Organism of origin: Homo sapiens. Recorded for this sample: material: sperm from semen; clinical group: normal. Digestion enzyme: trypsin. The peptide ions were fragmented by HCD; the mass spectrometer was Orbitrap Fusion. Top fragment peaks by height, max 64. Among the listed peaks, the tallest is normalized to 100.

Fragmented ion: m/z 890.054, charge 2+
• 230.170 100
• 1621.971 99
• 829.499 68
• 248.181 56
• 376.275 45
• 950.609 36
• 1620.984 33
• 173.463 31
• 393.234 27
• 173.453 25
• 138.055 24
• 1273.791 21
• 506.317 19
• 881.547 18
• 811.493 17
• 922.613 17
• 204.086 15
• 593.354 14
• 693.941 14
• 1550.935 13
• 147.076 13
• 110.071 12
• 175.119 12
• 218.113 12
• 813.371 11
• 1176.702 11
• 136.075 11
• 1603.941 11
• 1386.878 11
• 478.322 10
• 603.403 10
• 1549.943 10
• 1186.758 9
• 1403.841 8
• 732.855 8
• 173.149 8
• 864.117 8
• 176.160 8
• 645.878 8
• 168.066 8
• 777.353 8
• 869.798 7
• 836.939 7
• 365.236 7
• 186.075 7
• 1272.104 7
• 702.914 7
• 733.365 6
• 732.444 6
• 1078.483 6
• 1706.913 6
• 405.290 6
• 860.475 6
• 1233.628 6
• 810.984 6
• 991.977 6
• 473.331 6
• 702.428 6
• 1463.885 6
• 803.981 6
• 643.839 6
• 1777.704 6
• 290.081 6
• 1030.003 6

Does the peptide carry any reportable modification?
Reportable modification: yes; a TMT 6/10/11-plex tag on the N-terminus, a TMT 6/10/11-plex tag on K4 and a TMT 6/10/11-plex tag on K9.

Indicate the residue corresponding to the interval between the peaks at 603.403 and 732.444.
The spacing comes out at 129.041. That corresponds to glutamate (E), residue mass 129.043.

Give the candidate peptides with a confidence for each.
(tmt)-YISK(tmt)PENLK(tmt) (99%)

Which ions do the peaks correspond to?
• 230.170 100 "whole tag"
• 1621.971 99 "?"
• 829.499 68 "y5"
• 248.181 56 "?"
• 376.275 45 "y1"
• 950.609 36 "b4"
• 1620.984 33 "?"
• 173.463 31 "?"
• 393.234 27 "b1"
• 173.453 25 "?"
• 138.055 24 "?"
• 1273.791 21 "y7"
• 506.317 19 "b2"
• 881.547 18 "precursor-NH3++"
• 811.493 17 "y5-H2O"
• 922.613 17 "a4"
• 204.086 15 "?"
• 593.354 14 "b3"
• 693.941 14 "y8++"
• 1550.935 13 "?"
• 147.076 13 "?"
• 110.071 12 "?"
• 175.119 12 "?"
• 218.113 12 "?"
• 813.371 11 "?"
• 1176.702 11 "b6"
• 136.075 11 "imm(Y)"
• 1603.941 11 "?"
• 1386.878 11 "y8"
• 478.322 10 "a2"
• 603.403 10 "y3"
• 1549.943 10 "?"
• 1186.758 9 "y6"
• 1403.841 8 "b8"
• 732.855 8 "?"
• 173.149 8 "?"
• 864.117 8 "?"
• 176.160 8 "?"
• 645.878 8 "b7++"
• 168.066 8 "?"
• 777.353 8 "?"
• 869.798 7 "?"
• 836.939 7 "?"
• 365.236 7 "a1"
• 186.075 7 "?"
• 1272.104 7 "?"
• 702.914 7 "?"
• 733.365 6 "?"
• 732.444 6 "y4"
• 1078.483 6 "?"
• 1706.913 6 "?"
• 405.290 6 "?"
• 860.475 6 "?"
• 1233.628 6 "?"
• 810.984 6 "?"
• 991.977 6 "?"
• 473.331 6 "?"
• 702.428 6 "b8++"
• 1463.885 6 "?"
• 803.981 6 "?"
• 643.839 6 "?"
• 1777.704 6 "?"
• 290.081 6 "?"
• 1030.003 6 "?"

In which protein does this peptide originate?
Calcium-binding protein 39-like (CAB39L, Q9H9S4), residues 248 to 256; number of other genes with the same peptide: 1.

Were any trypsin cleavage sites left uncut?
None.